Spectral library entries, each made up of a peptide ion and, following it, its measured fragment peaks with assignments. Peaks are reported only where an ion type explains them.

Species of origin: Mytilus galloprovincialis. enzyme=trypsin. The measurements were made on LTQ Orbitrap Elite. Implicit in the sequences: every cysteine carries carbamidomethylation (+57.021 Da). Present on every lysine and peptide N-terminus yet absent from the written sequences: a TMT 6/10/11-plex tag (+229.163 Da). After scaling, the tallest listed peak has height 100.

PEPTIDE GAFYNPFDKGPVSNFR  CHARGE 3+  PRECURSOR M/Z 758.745
120.081|33 = imm F
136.077|31 = imm Y
158.094|10 = y1-17
175.120|28 = y1
230.172|100 = cleaved tag
259.199|9 = a1
287.194|15 = b1
322.188|13 = y2
330.236|20 = a2
358.231|33 = b2
360.159|8 = int PFD
477.306|23 = a3
505.300|67 = b3
523.268|10 = y4
640.372|16 = a4
668.366|35 = b4
719.389|8 = y6
754.415|8 = a5
776.412|22 = y7
782.407|71 = b5
1133.665|16 = y8
1141.548|10 = b8
1492.807|23 = y11
Estimated confidence: 99%

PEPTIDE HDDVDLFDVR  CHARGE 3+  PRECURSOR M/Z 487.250
120.081|25 = imm F
158.093|5 = y1-17
175.119|31 = y1
184.118|10 = b1^2
230.170|33 = cleaved tag
241.633|7 = b2^2
257.162|7 = y2-17
263.103|9 = int FD
274.187|100 = y2
299.145|20 = b3^2
339.235|8 = a1
367.229|21 = b1
389.214|11 = y3
482.255|22 = b2
536.283|15 = y4
597.282|73 = b3
649.366|9 = y5
696.350|7 = b4
764.389|14 = y6
811.378|15 = b5
Estimated confidence: 99%